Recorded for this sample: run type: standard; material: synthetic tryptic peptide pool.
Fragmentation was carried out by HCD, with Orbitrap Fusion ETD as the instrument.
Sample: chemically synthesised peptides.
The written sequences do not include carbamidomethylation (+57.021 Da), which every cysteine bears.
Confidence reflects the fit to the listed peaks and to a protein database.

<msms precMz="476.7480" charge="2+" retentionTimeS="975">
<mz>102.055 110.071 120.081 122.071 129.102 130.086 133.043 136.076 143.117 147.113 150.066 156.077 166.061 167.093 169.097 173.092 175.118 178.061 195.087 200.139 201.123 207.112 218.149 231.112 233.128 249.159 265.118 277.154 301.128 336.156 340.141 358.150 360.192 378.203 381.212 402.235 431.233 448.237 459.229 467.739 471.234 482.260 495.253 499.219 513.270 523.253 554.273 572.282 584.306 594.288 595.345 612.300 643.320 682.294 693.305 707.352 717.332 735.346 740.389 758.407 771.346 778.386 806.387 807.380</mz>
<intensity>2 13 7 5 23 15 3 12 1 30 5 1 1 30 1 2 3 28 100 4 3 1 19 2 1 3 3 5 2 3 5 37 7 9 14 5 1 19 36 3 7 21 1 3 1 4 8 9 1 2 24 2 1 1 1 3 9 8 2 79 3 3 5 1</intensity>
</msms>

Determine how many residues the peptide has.
It contains 8 residues.

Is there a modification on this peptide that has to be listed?
Nope.

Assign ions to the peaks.
147.113 y1 +K, 218.149 y2 +A, 381.212 y3 +Y, 482.260 y4 +T, 595.345 y5 +I, 758.407 y6 +Y, 448.237 y7²⁺ +H, 195.087 b2 +GH, 358.150 b3 +Y, 471.234 b4 +I, 572.282 b5 +T, 735.346 b6 +Y, 806.387 b7 +A, 129.102 y1-H2O, 130.086 y1-NH3, 200.139 y2-H2O, 201.123 y2-NH3, 340.141 b3-H2O, 554.273 b5-H2O, 717.332 b6-H2O, 167.093 a2, 707.352 a6, 778.386 a7, 467.739 precursor-H2O²⁺, 249.159 int YI-CO, 265.118 int TY, 277.154 int YI, 301.128 int HY, 336.156 int TYA, 360.192 int YIT-H2O, 378.203 int YIT, 110.071 imm H, 136.076 imm Y, 807.380 b7 13C

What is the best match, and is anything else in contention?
{"GHYITYAK": "high, 99%"}